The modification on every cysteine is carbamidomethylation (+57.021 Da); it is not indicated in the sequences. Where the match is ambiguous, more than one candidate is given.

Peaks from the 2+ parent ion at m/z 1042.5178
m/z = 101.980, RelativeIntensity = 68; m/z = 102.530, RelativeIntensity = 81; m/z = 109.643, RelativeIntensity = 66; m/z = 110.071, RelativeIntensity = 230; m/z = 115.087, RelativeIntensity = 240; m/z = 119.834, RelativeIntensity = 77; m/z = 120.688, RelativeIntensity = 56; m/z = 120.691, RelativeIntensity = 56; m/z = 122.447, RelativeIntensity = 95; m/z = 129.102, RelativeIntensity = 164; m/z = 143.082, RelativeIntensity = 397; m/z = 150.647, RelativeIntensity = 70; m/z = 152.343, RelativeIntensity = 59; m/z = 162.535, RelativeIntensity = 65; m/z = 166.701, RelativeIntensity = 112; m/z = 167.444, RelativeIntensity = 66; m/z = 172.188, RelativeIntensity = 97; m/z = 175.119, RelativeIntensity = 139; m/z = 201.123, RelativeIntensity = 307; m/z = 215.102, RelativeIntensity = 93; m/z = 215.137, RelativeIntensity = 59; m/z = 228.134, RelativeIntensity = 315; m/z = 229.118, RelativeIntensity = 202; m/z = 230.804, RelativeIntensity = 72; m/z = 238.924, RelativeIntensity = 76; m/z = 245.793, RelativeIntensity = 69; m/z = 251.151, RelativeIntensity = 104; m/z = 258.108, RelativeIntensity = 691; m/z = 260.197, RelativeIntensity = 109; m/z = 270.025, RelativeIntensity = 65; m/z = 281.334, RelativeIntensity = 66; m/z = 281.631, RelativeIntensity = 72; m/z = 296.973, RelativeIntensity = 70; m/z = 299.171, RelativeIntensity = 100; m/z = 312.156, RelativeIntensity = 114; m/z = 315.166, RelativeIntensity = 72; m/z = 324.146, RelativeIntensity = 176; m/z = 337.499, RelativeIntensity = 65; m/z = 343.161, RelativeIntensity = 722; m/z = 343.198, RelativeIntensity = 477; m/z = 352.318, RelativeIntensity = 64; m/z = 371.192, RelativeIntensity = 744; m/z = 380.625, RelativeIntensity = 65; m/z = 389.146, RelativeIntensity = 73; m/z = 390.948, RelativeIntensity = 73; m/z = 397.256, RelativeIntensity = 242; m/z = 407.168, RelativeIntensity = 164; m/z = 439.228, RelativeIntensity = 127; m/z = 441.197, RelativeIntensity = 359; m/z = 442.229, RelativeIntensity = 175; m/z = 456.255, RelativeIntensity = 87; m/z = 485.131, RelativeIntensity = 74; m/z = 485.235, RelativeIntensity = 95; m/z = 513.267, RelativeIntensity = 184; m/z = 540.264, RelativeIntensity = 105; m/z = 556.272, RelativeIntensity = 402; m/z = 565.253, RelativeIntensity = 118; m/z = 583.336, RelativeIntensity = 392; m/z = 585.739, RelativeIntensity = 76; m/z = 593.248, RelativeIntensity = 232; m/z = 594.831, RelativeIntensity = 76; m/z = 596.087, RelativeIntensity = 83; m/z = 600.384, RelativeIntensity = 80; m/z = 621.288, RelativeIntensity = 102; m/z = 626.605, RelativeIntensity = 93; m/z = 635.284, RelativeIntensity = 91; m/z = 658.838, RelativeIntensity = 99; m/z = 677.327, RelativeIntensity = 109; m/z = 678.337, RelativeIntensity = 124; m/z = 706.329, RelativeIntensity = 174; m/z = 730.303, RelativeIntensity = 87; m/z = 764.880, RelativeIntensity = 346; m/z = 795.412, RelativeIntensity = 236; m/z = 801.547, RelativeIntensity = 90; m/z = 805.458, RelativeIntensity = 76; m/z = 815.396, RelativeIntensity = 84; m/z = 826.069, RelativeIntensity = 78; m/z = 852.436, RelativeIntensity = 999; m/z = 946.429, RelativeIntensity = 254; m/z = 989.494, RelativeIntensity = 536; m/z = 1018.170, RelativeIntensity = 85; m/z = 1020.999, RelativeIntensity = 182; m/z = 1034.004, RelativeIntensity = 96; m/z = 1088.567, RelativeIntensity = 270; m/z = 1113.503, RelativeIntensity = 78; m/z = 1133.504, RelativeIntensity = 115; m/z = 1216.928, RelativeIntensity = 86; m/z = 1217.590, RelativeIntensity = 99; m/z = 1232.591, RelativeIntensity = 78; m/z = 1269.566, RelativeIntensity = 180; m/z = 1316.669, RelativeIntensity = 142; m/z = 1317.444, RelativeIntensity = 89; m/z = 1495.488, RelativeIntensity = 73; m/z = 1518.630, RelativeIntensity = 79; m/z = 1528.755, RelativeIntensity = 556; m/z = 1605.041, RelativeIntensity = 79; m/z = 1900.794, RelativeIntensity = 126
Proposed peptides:
1. [Carbamyl]-VDINAPDVEVHGPDWHLK: 0.99
Mods: carbamylation on the N-terminus; Calculated monoisotopic mass: 2083.0123 Da; Precursor error: +4.2 ppm; Share of listed intensity explained: 64%; Cleavages seen: 13 of 17; From protein: Neuroblast differentiation-associated protein AHNAK (AHNAK, Q09666); Residues: 1492-1509; Precursor neutral mass: 2083.021 Da
Peaks accounted for: 110.071 (imm(H)), 115.087 (a1), 129.102 (y1-H2O), 143.082 (b1), 201.123 (int DI-CO), 215.102 (int DV), 228.134 (int IN), 229.118 (int DI), 251.151 (int HL), 258.108 (b2), 260.197 (y2), 299.171 (int INA), 312.156 (int PDV), 324.146 (int WH), 343.161 (int DIN), 343.198 (a3), 371.192 (b3), 397.256 (y3), 407.168 (int HGPD), 441.197 (int PDVE), 485.235 (b4), 540.264 (int PDVEV), 556.272 (b5), 583.336 (y4), 658.838 (y11++), 677.327 (int PDVEVH), 764.880 (y13++), 795.412 (y6), 852.436 (y7), 989.494 (y8), 1034.004 (parent-NH3++), 1088.567 (y9), 1232.591 (b11), 1316.669 (y11), 1528.755 (y13)

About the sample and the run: The analysed material came from Homo sapiens. Sample conditions: clinical group: histologically normal; time: adult; material: lung; extract: basic reversed-phase peptide fractionation; method: basic reversed-phase fractionation, LTQ Orbitrap Velos; fraction: 07. Protein digestion was performed with trypsin. Fragmented by HCD.